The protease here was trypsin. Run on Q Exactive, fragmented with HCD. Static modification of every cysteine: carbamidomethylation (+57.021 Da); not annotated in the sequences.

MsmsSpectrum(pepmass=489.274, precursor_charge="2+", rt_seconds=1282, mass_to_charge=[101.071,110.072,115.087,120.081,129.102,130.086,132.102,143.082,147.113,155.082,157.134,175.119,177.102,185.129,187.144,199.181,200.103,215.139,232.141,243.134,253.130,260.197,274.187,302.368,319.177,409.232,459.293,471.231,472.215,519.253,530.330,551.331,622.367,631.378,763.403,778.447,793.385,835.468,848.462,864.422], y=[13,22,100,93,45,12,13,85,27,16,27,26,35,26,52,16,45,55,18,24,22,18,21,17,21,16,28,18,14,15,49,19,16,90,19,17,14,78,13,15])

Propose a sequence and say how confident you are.
AAGFTAAQLK - 99%

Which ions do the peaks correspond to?
* 101.07 = Imm-Q
* 115.09 = a2
* 120.08 = Imm-F
* 129.10 = y1-H2O
* 130.09 = y1-NH3
* 143.08 = b2
* 147.11 = y1
* 200.10 = b3
* 260.20 = y2
* 409.23 = y8-H2O(2+)
* 459.29 = y4
* 519.25 = b6
* 530.33 = y5
* 631.38 = y6
* 778.45 = y7
* 835.47 = y8

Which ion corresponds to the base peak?
m/z 115.087 is due to a2, that is, the first 2 residues (AA), charge 1+, minus CO.

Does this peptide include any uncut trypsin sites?
Zero missed sites.

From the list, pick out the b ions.
b2, b3 and b6.

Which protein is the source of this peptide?
Protein IcmE (DotG) (NCTC12000_00585, A0A378K1N3), residues 624 to 633; number of other genes with the same peptide: 4.